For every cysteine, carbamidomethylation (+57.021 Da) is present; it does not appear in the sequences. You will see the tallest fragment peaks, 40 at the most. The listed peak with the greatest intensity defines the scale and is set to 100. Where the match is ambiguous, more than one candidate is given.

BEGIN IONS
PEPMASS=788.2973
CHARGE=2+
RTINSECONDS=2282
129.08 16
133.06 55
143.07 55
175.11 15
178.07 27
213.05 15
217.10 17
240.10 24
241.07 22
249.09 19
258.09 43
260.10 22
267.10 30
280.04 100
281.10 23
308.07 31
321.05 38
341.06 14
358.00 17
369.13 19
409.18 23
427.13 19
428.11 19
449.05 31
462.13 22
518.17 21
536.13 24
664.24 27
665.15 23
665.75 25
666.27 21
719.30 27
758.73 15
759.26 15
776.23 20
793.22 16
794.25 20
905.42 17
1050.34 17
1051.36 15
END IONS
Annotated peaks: a1 = 133.06 | y2-18 = 249.09 | y2 = 267.10 | b2 = 321.05 | y3-18 = 409.18 | y3 = 427.13 | b3 = 449.05 | b4-18 = 518.17 | b4 = 536.13 | b5 = 664.24 | b6-17 = 776.23 | b6 = 793.22 | b8 = 1050.34 | b8+i = 1051.36
First choice: CCQSQEQEVCFT
Estimated confidence: almost certain
Alternative assignments: none
Modifications: only the fixed ones
Molecular formula: C61H94N18O25S3
Calculated monoisotopic mass: 1574.5800 Da
Precursor mass error: +0.1 ppm
Cleavages seen: 8 of 11
Measured neutral mass: 1574.580 Da
Termini: one end was not made by the enzyme
Residues whose order the peaks leave open: Q7-E8, F11-T12

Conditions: Protease used: trypsin. The experiment used HCD for fragmentation. Expect fragment mass errors of up to 0.5 m/z.